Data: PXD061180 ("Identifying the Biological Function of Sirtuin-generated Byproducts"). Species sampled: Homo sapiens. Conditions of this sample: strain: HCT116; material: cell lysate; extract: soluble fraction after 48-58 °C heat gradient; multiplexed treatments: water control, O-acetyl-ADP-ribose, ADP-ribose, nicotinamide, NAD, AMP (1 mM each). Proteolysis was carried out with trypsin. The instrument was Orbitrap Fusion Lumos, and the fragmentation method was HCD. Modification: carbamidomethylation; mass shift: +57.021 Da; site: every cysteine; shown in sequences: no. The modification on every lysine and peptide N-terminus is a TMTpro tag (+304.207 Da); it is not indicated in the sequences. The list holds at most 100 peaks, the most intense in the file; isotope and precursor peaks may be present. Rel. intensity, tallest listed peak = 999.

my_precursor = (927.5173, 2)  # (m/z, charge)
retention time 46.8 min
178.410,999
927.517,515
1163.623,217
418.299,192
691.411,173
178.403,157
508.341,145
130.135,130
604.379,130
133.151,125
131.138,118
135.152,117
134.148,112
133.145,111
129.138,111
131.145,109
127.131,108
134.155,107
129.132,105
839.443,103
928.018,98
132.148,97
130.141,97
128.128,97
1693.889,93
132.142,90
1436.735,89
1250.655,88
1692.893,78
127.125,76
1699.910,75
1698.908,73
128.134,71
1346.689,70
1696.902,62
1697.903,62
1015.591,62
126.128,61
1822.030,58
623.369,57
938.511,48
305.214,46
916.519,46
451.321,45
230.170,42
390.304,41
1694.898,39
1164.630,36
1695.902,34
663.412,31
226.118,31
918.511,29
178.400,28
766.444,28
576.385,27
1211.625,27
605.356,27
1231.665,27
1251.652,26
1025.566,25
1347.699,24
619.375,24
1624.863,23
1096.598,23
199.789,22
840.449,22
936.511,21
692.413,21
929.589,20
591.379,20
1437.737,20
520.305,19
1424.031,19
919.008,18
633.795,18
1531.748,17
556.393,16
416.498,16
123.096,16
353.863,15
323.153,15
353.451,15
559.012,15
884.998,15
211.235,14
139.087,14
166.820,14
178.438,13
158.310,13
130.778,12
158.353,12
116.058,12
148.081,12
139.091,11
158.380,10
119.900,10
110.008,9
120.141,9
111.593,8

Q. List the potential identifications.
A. LWSPQVSEDGK
ID confidence: 0.99

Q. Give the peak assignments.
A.
| m/z | ion |
|---|---|
| 126.128 | reporter |
| 127.125 | reporter |
| 127.131 | reporter |
| 128.128 | reporter |
| 128.134 | reporter |
| 129.132 | reporter |
| 129.138 | reporter |
| 130.135 | reporter |
| 130.141 | reporter |
| 131.138 | reporter |
| 131.145 | reporter |
| 132.142 | reporter |
| 132.148 | reporter |
| 133.145 | reporter |
| 133.151 | reporter |
| 134.148 | reporter |
| 134.155 | reporter |
| 135.152 | reporter |
| 226.118 | int PQ |
| 305.214 | tag ion |
| 390.304 | a1 |
| 418.299 | b1 |
| 451.321 | y1 |
| 508.341 | y2 |
| 576.385 | a2 |
| 604.379 | b2 |
| 605.356 | y3-18 |
| 623.369 | y3 |
| 663.412 | a3 |
| 691.411 | b3 |
| 692.413 | b3 isotope |
| 839.443 | y5 |
| 840.449 | y5 isotope |
| 916.519 | b5 |
| 918.511 | parent-18(2+) |
| 919.008 | parent-18(2+) isotope |
| 927.517 | parent(2+) |
| 928.018 | parent(2+) isotope |
| 938.511 | y6 |
| 1015.591 | b6 |
| 1163.623 | y8 |
| 1164.630 | y8 isotope |
| 1231.665 | b8 |
| 1250.655 | y9 |
| 1251.652 | y9 isotope |
| 1346.689 | b9 |
| 1347.699 | b9 isotope |
| 1436.735 | y10 |
| 1437.737 | y10 isotope |

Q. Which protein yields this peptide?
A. PDZ and LIM domain protein 3 (PDLIM3, Q53GG5), residues 87 to 97.

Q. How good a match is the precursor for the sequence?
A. Calc. m/z 927.5163, error +1.1 ppm.

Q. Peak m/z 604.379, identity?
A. m/z 604.379 corresponds to b2, i.e. the first 2 residues (LW), charge 1+.

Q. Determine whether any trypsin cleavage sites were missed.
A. Count: 0.